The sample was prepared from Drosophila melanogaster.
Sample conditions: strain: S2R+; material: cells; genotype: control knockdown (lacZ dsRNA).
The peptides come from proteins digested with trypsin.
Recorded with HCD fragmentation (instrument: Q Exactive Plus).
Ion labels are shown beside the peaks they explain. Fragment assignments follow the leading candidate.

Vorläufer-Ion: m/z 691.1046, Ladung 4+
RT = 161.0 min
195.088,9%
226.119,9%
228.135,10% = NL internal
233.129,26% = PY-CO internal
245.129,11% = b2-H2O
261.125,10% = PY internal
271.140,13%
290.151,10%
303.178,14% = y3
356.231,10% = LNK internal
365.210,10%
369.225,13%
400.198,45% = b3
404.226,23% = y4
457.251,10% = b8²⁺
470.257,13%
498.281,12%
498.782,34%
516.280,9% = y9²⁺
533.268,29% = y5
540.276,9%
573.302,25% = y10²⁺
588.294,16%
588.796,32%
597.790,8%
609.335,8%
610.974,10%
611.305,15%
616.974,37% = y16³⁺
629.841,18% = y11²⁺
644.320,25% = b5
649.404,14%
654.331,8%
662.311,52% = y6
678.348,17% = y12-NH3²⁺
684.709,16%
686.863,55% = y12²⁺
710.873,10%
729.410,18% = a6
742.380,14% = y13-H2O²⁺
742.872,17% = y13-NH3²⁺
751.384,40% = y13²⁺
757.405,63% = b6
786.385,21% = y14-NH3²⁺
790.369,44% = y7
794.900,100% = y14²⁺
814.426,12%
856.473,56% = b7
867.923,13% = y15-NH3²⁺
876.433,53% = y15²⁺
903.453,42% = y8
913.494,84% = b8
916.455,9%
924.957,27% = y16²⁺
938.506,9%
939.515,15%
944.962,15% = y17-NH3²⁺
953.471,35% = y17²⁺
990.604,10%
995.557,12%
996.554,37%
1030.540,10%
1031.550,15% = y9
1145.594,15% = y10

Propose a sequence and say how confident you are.
VYHPFIVGPYSENLNKLQEETGAR
Certainty: near certain
Next best: n/a

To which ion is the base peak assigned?
m/z: 794.900 | Ion: y14²⁺ | Description: the last 14 residues (SENLNKLQEETGAR), charge 2+

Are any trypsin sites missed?
Yes: after K16 (1 in all).

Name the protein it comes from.
Drosophila dodeca-satellite protein 1 (Dp1, Q9U982), residues 250 to 273.